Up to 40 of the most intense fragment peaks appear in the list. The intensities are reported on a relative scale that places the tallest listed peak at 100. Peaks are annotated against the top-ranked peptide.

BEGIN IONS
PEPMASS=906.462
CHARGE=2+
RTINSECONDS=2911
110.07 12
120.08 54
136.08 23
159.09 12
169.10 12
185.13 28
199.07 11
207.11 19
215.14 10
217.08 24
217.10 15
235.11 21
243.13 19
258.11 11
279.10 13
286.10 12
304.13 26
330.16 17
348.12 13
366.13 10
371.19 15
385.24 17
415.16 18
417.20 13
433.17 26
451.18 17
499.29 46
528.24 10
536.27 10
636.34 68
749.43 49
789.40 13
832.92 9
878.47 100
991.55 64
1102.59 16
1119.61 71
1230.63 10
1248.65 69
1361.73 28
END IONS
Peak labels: y1 +R(+10.01) = 185.13; y3 +SI = 385.24; y4 +N = 499.29; y5 +H = 636.34; y6 +L = 749.43; y7 +E = 878.47; y8 +I = 991.55; y9 +Q = 1119.61; y10 +E = 1248.65; y11 +L = 1361.73; y14²⁺ +SSE = 832.92; b2 +FS = 235.11; b4 +SE = 451.18; y9-NH3 = 1102.59; b2-H2O = 217.10; b3-H2O = 304.13; b4-H2O = 433.17; a2 = 207.11; SE-H2O internal = 199.07; EL-CO internal = 215.14; SE internal = 217.08; EL internal = 243.13; EQ internal = 258.11; SEL internal = 330.16; LEQ internal = 371.19; SSEL internal = 417.20; imm. H = 110.07; imm. F = 120.08
Hits:
1. FSSELEQIELHNSIR(+10.01) - 0.99
Chemical formula: C72[13C]6H124N18[15N]4O27
Calculated monoisotopic mass: 1810.9089 Da
Explained intensity: 85%
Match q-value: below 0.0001
Source protein: Translation machinery-associated protein 16 (TMA16, Q96EY4)

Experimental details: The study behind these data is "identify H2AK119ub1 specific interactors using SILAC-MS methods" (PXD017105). The sample originates from Homo sapiens. Recorded for this sample: strain: HEK293T; material: nuclear extract pull-down; extract: mononucleosome pull-down, in-gel digest; bait: H2AK119ub1 mononucleosome and unmodified H2A mononucleosome mixed. For digestion, trypsin was used. Mass spectrometer Q Exactive, fragmentation HCD.